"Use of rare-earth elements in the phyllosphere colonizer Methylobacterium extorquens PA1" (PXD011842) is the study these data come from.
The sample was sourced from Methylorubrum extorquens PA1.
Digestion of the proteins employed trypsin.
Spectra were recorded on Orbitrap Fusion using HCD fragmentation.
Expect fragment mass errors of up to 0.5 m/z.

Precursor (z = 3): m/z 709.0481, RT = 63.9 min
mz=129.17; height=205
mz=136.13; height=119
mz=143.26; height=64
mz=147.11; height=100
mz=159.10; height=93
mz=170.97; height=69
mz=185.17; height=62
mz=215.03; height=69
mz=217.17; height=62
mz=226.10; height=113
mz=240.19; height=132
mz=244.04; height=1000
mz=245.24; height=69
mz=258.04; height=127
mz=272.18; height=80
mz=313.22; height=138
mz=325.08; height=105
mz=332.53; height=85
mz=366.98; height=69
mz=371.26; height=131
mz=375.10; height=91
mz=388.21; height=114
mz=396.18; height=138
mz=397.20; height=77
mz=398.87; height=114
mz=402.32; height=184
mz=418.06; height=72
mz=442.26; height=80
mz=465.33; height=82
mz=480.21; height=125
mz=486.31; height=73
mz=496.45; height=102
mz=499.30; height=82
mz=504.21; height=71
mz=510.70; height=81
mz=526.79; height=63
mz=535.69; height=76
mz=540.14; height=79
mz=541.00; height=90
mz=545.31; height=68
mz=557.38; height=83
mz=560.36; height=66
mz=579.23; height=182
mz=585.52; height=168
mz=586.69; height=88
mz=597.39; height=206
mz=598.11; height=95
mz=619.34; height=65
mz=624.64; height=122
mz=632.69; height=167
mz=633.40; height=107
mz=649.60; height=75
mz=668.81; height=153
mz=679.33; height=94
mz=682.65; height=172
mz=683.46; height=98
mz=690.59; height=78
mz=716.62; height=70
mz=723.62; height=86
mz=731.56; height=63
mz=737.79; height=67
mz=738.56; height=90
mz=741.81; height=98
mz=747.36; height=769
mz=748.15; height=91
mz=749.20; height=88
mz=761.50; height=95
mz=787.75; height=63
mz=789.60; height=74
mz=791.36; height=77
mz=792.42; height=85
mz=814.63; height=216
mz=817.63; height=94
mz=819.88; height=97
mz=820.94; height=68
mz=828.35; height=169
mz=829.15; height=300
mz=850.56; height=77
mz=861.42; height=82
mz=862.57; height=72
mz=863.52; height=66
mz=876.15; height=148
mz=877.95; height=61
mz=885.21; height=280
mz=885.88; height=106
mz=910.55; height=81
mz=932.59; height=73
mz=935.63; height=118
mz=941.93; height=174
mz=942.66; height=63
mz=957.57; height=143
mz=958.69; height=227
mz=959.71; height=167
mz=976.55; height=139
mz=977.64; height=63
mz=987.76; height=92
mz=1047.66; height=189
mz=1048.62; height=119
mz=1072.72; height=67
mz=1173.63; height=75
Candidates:
1. RLTLTPHDGSDAVEYLIPK - 99%
Monoisotopic mass: 2124.1215 Da; Explained intensity: 36%; Bond coverage: 11 of 18; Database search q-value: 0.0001; From protein: DNA-directed RNA polymerase subunit beta' (rpoC, A9W8N9); Order taken from the database: R1-T3, L4-T5, P6-G9, V13-E14
Annotated peaks: 147.11 (y1), 244.04 (y2), 633.40 (y5), 861.42 (y7), 932.59 (y8), 1047.66 (y9), 877.95 (y16++), 371.26 (b3), 585.52 (b5), 496.45 (b9++), 540.14 (b10++), 597.39 (b11++), 747.36 (b14++), 828.35 (b15++), 885.21 (b16++), 941.93 (b17++), 876.15 (b16-H2O++), 129.17 (a1 or y1-H2O), 682.65 (b13++ or b6), 136.13 (immonium Y), 1048.62 (y9 isotope)